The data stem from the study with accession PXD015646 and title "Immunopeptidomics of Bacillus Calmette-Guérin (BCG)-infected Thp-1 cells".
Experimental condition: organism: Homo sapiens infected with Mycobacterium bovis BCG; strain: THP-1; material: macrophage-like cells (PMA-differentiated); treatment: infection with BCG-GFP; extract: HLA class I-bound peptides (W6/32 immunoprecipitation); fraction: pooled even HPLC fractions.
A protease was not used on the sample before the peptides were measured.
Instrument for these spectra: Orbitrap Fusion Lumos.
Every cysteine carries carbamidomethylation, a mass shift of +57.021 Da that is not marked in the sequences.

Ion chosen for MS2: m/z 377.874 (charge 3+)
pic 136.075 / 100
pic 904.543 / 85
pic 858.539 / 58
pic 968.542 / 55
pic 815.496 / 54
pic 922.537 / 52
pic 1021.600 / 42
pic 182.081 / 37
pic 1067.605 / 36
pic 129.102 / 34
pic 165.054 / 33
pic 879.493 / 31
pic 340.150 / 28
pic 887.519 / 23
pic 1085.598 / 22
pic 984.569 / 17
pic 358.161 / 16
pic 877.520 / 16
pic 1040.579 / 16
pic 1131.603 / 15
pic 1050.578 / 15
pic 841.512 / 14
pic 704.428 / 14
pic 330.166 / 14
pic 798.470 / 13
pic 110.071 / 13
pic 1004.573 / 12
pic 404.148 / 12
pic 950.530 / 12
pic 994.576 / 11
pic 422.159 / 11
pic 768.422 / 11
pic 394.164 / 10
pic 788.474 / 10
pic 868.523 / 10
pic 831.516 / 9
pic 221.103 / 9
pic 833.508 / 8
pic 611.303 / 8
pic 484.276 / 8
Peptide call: M(ox)PRPRPKAY
Estimated probability: 75%
Other candidates: something else [25%]
Precursor neutral mass: 1130.600 Da
Marked peaks: imm. Y at 136.075, y1 at 182.081, y8-17(2+) at 484.276, b7-64 at 815.496, b7 at 879.493, y7 at 887.519, a8 at 922.537, b8 at 950.530, y8 at 984.569, prec at 1131.603